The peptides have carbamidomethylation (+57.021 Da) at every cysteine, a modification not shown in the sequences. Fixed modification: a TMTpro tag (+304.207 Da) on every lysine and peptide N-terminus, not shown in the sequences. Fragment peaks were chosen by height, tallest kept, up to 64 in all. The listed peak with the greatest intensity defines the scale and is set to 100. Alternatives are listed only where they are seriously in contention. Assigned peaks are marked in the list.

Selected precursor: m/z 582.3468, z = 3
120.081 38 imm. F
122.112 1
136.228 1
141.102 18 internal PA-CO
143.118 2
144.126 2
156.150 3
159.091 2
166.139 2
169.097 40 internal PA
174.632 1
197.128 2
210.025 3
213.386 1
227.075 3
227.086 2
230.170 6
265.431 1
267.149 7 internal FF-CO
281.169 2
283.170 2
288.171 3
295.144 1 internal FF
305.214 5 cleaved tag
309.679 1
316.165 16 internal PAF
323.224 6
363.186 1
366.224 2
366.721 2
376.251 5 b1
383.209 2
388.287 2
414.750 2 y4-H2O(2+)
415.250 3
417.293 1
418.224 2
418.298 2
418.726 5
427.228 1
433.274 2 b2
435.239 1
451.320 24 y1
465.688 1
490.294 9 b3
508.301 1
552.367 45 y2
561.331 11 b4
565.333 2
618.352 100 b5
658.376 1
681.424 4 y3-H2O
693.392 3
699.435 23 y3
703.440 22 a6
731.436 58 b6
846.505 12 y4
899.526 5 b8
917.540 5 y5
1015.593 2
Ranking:
1) AGGAGIPAFFTK, probability 99%
PTMs: only the fixed ones
Formula: C70[13C]14H131N15[15N]4O20
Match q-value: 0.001
Neutral mass: 1744.019 Da
Stretches of unproven order: none

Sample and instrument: Peptides were generated by digestion with trypsin. MS used: Orbitrap Exploris 480. Fragment m/z values are singly charged equivalents where a charge could be assigned, and as recorded otherwise.